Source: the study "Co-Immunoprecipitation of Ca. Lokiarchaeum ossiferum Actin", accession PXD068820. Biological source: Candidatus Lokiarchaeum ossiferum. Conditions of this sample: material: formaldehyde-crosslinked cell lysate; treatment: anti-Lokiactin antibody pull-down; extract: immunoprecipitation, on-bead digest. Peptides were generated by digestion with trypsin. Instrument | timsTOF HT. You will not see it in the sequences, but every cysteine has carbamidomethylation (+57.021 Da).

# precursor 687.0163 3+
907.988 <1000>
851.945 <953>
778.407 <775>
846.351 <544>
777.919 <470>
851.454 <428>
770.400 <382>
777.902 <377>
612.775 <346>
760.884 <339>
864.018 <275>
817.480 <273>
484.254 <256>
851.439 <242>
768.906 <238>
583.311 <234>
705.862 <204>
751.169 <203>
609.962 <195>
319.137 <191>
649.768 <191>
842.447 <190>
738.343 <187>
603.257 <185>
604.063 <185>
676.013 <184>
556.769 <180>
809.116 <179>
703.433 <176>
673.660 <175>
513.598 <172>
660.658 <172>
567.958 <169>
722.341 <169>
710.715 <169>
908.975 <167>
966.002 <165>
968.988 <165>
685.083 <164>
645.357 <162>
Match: EDIFQEHLETNIQTITK
Match confidence: highly likely
Modified residues: none
Chemical formula: C90H143N23O32
Mass error: +0.1 ppm
Matched intensity: 25%
Backbone bonds with an ion: 5 of 16
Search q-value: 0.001
Source protein: Transcriptional regulator (NEF87_002255, A0ABY6HR31)
Species: Candidatus Lokiarchaeum
Measured neutral mass: 2058.027 Da
Stretches of unproven order: E1-D2, Q5-T10, I12-K17
Assigned peaks: 612.775 [b10-H2O 2+], 703.433 [y6], 768.906 [y13-H2O 2+], 777.902 [y13 2+], 817.480 [y7], 842.447 [y14-H2O 2+], 851.439 [y14 2+], 907.988 [y15 2+]